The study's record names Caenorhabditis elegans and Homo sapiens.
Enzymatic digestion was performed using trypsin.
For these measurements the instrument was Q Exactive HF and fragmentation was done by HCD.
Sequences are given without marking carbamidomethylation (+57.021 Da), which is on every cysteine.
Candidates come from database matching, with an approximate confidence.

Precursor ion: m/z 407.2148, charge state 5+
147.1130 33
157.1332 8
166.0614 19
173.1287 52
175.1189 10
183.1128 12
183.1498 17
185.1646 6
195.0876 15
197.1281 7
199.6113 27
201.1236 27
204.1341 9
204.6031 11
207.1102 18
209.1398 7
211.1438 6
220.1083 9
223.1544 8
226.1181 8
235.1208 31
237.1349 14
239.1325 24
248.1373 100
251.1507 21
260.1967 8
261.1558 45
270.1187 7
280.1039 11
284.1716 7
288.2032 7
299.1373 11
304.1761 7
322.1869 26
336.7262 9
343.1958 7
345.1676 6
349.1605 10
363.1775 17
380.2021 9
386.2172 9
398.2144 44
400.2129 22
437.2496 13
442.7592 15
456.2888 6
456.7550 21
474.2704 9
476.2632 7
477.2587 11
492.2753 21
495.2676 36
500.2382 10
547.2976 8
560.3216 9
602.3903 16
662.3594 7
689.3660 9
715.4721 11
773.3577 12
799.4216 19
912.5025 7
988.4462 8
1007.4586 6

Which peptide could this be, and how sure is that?
LSLVHPQHIAYYDPHGGK
Match confidence: firm, 99%

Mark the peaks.
y1 147.1130
a2 173.1287
b2-H2O 183.1128
int HG 195.0876
y4++ 199.6113
b2 201.1236
y2 204.1341
int VH-CO 209.1398
int HI-CO 223.1544
int PQ 226.1181
int HP 235.1208
int VH 237.1349
y5++ 248.1373
int HI 251.1507
y3 261.1558
int HIA 322.1869
int PHGG 349.1605
int HPQ 363.1775
y4-H2O 380.2021
y4 398.2144
int SLVH 437.2496
b8++ 456.7550
int PQHI 476.2632
y5 495.2676
int HPQH 500.2382
int PQHIA 547.2976
y7 773.3577
b8 912.5025
y9 1007.4586

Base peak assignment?
What appears at m/z 248.1373 is y5++, namely the last 5 residues (PHGGK), charge 2+.